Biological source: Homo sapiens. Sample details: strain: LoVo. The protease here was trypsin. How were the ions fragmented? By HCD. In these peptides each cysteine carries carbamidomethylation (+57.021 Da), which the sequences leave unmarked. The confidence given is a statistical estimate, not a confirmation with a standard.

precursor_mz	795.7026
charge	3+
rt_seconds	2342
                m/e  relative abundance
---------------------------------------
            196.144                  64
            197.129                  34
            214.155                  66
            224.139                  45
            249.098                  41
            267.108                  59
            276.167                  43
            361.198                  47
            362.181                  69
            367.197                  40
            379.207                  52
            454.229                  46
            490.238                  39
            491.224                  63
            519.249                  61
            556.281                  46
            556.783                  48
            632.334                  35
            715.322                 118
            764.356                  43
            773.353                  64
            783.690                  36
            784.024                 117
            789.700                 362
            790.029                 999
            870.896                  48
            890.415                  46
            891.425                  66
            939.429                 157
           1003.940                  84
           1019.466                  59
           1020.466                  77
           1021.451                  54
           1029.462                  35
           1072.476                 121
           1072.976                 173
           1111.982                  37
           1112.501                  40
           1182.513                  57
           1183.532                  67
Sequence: QIHEHEQENELREQMSGYK, probable, 90%
Mods: none
Calculated mass: 2384.0815 Da
Precursor error: +1.9 ppm
Share of listed intensity explained: 73%
Backbone bonds with an ion: 7 of 18
Organism: Homo sapiens
Neutral mass: 2384.086 Da
Order not shown by the fragments: Q1-I2, E6-E10, L11-M15, G17-K19
Ions assigned:
- a2, 214.155
- b2-H2O, 224.139
- internal-HE-H2O, 249.098
- internal-HE, 267.108
- b3-H2O, 361.198
- b3-NH3, 362.181
- y3, 367.197
- b3, 379.207
- y4, 454.229
- b4-H2O, 490.238
- b4-NH3, 491.224
- y9++, 556.281
- y9++ M+1, 556.783
- y17+++, 715.322
- parent-H2O+++, 789.700
- parent-NH3+++, 790.029
- y14++, 870.896
- y15++, 939.429
- y16++, 1003.940
- b17-H2O++, 1029.462
- y17++, 1072.476
- y17++ M+1, 1072.976